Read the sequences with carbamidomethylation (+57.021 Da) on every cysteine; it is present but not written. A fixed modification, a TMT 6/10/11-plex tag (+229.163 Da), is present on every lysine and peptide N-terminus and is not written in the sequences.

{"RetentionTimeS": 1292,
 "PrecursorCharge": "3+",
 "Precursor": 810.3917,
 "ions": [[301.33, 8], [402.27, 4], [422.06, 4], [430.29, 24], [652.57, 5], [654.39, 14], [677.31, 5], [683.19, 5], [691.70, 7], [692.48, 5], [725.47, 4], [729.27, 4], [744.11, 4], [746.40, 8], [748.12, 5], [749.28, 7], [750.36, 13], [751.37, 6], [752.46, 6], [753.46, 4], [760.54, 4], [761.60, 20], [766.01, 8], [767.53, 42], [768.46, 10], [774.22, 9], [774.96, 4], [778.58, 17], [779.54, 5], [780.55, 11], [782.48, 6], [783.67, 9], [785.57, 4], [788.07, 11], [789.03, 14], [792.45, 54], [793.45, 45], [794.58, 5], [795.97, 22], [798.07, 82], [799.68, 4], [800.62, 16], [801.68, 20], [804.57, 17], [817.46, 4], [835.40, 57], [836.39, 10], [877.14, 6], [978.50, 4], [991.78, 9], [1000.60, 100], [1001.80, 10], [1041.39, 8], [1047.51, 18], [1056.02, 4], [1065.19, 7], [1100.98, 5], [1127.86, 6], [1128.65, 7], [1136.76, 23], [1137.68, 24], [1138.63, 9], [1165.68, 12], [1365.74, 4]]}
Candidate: AEPGSNGAGGQARPDGTPSSGSSR
Confidence: 0.90
Molecular formula: C93[13C]4H158N33[15N]O39 | Calculated monoisotopic mass: 2428.1530 Da | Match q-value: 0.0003 | From protein: Anoctamin-8 (ANO8, Q9HCE9) | Protein positions: 1062-1085 | Organism: Homo sapiens | Measured neutral mass: 2428.153 Da | Order not fixed by the main ion series: P3-R13, P14-D15, P18-R24
Labelled peaks:
ion	m/z
y7	677.31
y8	778.58
y9	835.40
y11	1047.51
y22++	1000.60
y23++	1065.19
b1	301.33
b2	430.29
b15++	798.07
b17++	877.14
y22-H2O++	991.78
y23-H2O++	1056.02
b6-H2O	767.53
b11-H2O	1137.68
b13-NH3	1365.74
b15-H2O++	789.03
precursor-H2O+++	804.57
b6-H2O isotope	768.46
y8 isotope	779.54
y9 isotope	836.39
b11-H2O isotope	1138.63

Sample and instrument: The sample originates from Homo sapiens. Digest: trypsin. MS/MS on Orbitrap Fusion Lumos, fragmentation by CID. Low-resolution MS/MS; allow 0.5 m/z on fragment masses.